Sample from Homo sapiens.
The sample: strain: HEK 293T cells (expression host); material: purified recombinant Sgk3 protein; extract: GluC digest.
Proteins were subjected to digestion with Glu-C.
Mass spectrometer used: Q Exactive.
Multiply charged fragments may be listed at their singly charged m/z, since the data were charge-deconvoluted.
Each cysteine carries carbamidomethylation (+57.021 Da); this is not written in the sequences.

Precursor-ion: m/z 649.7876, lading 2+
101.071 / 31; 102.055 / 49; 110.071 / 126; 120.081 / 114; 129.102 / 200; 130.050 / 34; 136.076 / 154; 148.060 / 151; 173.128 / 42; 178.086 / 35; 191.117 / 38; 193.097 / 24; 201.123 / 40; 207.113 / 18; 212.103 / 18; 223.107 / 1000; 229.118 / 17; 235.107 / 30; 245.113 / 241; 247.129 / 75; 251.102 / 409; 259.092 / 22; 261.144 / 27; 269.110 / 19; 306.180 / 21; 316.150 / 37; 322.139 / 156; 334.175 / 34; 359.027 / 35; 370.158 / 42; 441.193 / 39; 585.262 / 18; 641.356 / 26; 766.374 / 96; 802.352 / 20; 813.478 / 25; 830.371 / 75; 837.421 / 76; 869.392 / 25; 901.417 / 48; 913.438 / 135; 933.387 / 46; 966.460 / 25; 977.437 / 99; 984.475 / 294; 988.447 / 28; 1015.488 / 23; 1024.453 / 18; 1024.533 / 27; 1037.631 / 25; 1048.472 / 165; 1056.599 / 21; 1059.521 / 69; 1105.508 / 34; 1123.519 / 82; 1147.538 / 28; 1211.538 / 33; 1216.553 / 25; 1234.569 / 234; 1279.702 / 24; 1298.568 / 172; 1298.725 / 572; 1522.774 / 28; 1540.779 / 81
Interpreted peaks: y2 at 269.110; y3 at 370.158; y4 at 441.193; y7 at 830.371; y8 at 977.437; y9 at 1048.472; y10 at 1211.538; b2 at 251.102; b3 at 322.139; y7-CH4SO at 766.374; y8-CH4SO at 913.438; y9-CH4SO at 984.475; y10-CH4SO at 1147.538; b9-CH4SO at 966.460; a2 at 223.107; p at 1298.568; immonium F at 120.081; immonium Y at 136.076
Call: SYAFNM[+15.9949]KATVE with a sodium ion in place of a proton (+21.982 Da); the site is not settled (probable, 90%)
Protein match: Heat shock cognate 71 kDa protein (HSPA8, P11142) | Residues: 544-554 | Precursor neutral mass: 1297.561 Da